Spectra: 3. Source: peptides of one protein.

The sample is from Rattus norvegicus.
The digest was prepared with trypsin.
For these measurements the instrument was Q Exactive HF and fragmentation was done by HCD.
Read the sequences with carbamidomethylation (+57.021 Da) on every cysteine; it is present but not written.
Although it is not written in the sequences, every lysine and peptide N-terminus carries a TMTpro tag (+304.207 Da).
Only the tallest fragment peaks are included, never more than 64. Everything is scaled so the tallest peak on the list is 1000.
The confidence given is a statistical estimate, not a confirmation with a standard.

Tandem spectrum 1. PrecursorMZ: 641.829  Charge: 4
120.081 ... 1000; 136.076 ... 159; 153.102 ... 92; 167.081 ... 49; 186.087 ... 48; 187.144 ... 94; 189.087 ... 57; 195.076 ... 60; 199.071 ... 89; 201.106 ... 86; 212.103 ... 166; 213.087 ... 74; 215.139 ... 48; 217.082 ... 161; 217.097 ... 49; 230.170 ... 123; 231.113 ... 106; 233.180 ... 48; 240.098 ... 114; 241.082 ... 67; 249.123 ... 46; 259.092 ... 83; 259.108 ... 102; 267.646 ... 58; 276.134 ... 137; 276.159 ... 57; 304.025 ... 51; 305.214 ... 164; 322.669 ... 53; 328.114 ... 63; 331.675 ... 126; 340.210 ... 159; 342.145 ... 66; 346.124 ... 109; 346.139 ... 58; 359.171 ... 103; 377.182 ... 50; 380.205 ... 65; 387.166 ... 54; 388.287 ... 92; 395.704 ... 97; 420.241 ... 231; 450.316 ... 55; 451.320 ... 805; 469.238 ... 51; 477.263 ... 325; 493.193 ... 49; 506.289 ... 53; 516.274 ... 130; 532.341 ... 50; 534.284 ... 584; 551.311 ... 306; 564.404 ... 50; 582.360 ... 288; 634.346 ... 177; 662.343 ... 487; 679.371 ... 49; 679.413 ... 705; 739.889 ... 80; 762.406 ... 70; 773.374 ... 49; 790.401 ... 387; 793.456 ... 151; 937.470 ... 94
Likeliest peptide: DGGQQFSEEFQTLNPMK
Conf.: 99%
Matched peaks:
immonium F: 120.081
internal GQ: 186.087
internal TL-CO: 187.144
internal SE-CO: 189.087
internal SE-H2O: 199.071
internal NP: 212.103
internal TL: 215.139
internal SE: 217.082
internal EE-H2O: 241.082
internal EE: 259.092
internal QF: 276.134
cleaved tag: 305.214
internal SEE-H2O: 328.114
y3^2: 340.210
internal SEE: 346.124
internal FQT-H2O: 359.171
internal FQT: 377.182
b1: 420.241
y1: 451.320
b2: 477.263
internal FSEE: 493.193
a3: 506.289
b3-H2O: 516.274
b3: 534.284
y2: 582.360
a4: 634.346
b4: 662.343
y3: 679.413
a5: 762.406
b5-NH3: 773.374
b5: 790.401
y4: 793.456
b6: 937.470

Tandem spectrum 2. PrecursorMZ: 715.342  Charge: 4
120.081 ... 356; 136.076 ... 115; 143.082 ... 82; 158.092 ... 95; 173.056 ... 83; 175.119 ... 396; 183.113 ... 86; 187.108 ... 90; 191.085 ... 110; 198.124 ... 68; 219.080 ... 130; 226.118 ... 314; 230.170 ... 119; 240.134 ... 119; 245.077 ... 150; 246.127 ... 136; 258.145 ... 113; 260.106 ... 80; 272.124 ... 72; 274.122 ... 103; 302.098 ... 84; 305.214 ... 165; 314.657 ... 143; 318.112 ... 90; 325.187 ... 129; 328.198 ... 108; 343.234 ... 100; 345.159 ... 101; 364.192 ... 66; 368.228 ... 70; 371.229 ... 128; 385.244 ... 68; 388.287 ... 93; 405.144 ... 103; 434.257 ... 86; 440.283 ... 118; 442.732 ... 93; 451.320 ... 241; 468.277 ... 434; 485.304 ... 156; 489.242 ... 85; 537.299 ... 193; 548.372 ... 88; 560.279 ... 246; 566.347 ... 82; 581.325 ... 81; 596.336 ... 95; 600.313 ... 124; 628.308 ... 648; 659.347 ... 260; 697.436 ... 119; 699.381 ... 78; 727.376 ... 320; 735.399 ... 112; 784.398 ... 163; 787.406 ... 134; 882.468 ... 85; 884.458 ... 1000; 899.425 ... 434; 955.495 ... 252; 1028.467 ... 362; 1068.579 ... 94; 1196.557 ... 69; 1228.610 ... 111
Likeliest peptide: YCVGDEVSMADVCLAPQVANAER
Conf.: 99%
Matched peaks:
immonium Y: 136.076
y1-NH3: 158.092
internal GD: 173.056
y1: 175.119
internal VS: 187.108
internal SM-CO: 191.085
internal PQ-CO: 198.124
internal SM: 219.080
internal PQ: 226.118
internal DE: 245.077
internal CL-CO: 246.127
internal CV: 260.106
internal VGD: 272.124
internal CL: 274.122
internal GDE: 302.098
cleaved tag: 305.214
internal MAD: 318.112
internal PQV: 325.187
internal CLA: 345.159
internal SMAD: 405.144
a1: 440.283
y8^2: 442.732
b1: 468.277
y4: 489.242
y5: 560.279
a2: 600.313
b2: 628.308
y6: 659.347
a3: 699.381
b3: 727.376
b4: 784.398
y7: 787.406
y8: 884.458
b5: 899.425
y9: 955.495
b6: 1028.467
y10: 1068.579
b8-H2O: 1196.557
y11: 1228.610

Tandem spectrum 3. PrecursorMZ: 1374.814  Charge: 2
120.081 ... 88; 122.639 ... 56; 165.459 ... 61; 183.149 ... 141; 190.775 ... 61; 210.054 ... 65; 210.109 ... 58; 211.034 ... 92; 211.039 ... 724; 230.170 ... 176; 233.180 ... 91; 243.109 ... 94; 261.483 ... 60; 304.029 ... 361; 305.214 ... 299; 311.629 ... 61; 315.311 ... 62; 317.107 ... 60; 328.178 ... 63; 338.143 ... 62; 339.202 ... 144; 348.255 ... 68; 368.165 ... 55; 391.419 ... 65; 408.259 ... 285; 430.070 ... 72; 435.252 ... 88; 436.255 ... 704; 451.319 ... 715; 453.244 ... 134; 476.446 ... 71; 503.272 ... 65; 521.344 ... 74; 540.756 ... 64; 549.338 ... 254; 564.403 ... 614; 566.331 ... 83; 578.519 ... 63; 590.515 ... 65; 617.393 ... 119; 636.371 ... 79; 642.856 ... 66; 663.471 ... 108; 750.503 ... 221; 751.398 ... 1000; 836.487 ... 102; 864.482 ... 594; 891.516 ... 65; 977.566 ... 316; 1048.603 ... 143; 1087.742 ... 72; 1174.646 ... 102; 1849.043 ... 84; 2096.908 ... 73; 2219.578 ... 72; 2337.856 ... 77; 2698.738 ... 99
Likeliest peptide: MISDLIASGIQPLQNLSVLK
Conf.: 99%
Matched peaks:
internal QN: 243.109
cleaved tag: 305.214
internal IQP: 339.202
a1: 408.259
b1: 436.255
y1: 451.319
internal PLQN: 453.244
a2: 521.344
b2: 549.338
y2: 564.403
internal PLQNL: 566.331
b3: 636.371
y3: 663.471
y4: 750.503
b4: 751.398
a5: 836.487
b5: 864.482
b6: 977.566
b7: 1048.603
b9-H2O: 1174.646

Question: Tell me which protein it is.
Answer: Maleylacetoacetate isomerase (Gstz1, P57113).

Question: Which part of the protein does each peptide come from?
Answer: DGGQQFSEEFQTLNPMK (41-57), MISDLIASGIQPLQNLSVLK (101-120), YCVGDEVSMADVCLAPQVANAER (153-175).

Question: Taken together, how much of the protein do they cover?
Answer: 28%, that is 60 of 216 residues.